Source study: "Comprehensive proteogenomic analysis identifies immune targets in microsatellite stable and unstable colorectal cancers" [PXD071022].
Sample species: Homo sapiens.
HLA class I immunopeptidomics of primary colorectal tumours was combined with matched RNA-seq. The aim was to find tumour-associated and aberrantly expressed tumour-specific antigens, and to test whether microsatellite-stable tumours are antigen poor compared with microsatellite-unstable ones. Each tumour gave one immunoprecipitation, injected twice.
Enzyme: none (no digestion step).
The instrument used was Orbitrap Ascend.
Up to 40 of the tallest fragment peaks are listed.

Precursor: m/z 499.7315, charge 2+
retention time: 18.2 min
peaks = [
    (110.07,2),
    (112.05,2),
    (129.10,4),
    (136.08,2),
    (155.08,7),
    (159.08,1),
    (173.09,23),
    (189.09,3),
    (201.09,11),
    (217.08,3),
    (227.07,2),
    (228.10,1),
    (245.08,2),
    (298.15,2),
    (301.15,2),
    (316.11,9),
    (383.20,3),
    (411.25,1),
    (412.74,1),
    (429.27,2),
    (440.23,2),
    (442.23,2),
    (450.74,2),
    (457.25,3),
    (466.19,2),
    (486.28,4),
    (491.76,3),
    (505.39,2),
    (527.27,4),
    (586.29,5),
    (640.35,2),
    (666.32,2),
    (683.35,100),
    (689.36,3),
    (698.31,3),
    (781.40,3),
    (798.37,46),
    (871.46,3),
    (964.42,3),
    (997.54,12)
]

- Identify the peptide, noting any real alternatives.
  AEDPERPNA
Probability correct: 99%
Other contenders: none

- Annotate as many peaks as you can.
  683.35 [y6], 798.37 [y7], 173.09 [a2], 201.09 [b2], 316.11 [b3], 586.29 [y5], 457.25 [y4], 383.20 [internal PER], 217.08 [internal ED-28], 698.31 [b6], 227.07 [internal ED-18], 245.08 [internal ED], 301.15 [y3], 666.32 [y6-17]

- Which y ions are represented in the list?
  y3, y4, y5, y6 and y7.

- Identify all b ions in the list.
  b2, b3 and b6.

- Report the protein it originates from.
  MPN domain-containing protein (MPND, Q8N594), residues 27 to 35.